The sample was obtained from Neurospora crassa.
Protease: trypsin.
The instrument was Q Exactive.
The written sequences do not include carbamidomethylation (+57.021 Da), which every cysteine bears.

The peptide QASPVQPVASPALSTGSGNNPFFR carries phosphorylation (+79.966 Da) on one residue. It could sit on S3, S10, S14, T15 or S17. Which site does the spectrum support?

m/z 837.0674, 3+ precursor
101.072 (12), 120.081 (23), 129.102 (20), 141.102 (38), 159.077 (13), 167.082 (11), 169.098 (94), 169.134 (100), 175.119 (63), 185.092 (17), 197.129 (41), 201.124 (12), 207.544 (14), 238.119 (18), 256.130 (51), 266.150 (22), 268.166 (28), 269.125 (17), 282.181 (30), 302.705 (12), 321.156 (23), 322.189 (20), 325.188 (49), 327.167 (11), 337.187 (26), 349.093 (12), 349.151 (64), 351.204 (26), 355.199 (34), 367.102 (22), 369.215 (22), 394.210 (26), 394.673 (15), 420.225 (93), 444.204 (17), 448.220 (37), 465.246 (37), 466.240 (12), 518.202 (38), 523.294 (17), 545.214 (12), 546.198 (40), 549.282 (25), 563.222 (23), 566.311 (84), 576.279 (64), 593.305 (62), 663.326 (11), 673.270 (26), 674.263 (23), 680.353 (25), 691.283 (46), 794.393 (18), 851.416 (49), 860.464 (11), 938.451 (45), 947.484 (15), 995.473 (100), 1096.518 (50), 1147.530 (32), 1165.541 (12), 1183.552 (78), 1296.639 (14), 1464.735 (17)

Take b3 at 367.102, b5 at 563.222 and b6 at 691.283: this evidence fits S3 and not S10. Take b5 at 563.222, b6 at 691.283 and y11 at 1183.552: this evidence fits S3 and not S14. Fits S3, not T15: b6 at 691.283, y10 at 1096.518 and y11 at 1183.552. The peptide is QAS[Phospho]PVQPVASPALSTGSGNNPFFR; the site is S3.

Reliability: very high
Annotation: a1 = 101.07; F immonium = 120.08; internal PA-28 = 141.10; internal AS = 159.08; internal SP-18 = 167.08; internal PA = 169.10; internal PV-28 = 169.13; y1 = 175.12; internal SP = 185.09; internal PV = 197.13; internal LS = 201.12; internal ASP-18 = 238.12; internal ASP = 256.13; internal PVA = 268.17; b3-98 = 269.13; internal PAL = 282.18; y2 = 322.19; internal PVQ = 325.19; internal ASPA = 327.17; b3-18 = 349.09; internal PVAS = 355.20; b3 = 367.10; internal SPAL = 369.22; b5-98 = 465.25; b5-18 = 545.21; b5-17 = 546.20; y4-17 = 549.28; b5 = 563.22; y4 = 566.31; b6-98 = 593.31; y5-17 = 663.33; b6-18 = 673.27; b6-17 = 674.26; y5 = 680.35; b6 = 691.28; y6 = 794.39; y7 = 851.42; b9-98 = 860.46; y8 = 938.45; y9 = 995.47; y10 = 1096.52; y11-18 = 1165.54; y11 = 1183.55; y12 = 1296.64; y14 = 1464.74